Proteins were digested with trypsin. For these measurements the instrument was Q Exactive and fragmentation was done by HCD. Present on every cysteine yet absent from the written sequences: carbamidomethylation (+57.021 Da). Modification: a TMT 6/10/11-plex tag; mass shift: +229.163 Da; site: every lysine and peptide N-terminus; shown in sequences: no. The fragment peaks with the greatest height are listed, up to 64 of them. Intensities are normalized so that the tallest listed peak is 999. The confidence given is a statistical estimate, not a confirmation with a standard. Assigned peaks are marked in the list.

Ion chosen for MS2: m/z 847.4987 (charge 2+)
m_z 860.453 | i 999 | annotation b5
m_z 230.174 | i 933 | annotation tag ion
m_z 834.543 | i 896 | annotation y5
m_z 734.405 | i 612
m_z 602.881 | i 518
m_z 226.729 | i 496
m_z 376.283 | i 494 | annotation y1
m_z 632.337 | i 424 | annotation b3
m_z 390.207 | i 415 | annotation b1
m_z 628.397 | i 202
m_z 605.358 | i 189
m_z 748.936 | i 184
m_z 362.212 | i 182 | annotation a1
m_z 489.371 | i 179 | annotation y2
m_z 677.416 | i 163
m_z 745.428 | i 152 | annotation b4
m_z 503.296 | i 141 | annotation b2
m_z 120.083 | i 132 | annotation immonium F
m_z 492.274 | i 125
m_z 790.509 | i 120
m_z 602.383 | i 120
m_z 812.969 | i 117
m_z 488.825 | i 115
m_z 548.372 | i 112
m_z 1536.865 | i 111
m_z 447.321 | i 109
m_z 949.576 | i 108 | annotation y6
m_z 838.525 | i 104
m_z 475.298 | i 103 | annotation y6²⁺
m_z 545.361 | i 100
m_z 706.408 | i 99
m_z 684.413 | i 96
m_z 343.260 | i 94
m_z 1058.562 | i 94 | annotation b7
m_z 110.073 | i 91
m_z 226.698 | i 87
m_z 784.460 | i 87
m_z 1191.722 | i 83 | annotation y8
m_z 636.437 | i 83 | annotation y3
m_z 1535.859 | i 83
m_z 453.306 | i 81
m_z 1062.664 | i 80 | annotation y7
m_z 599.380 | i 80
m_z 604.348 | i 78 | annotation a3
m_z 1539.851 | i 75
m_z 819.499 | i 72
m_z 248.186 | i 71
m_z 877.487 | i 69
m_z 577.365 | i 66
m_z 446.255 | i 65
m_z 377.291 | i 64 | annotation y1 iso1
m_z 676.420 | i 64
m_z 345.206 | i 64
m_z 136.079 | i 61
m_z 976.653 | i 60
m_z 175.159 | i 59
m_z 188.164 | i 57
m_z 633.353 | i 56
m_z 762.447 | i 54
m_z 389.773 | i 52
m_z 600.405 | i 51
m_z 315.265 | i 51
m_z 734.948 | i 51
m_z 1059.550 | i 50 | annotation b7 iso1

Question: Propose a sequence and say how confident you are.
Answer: CIELDPTFLK
Match confidence: almost certain

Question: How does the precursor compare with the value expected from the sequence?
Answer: Calculated m/z: 847.4836; error: +17.8 ppm.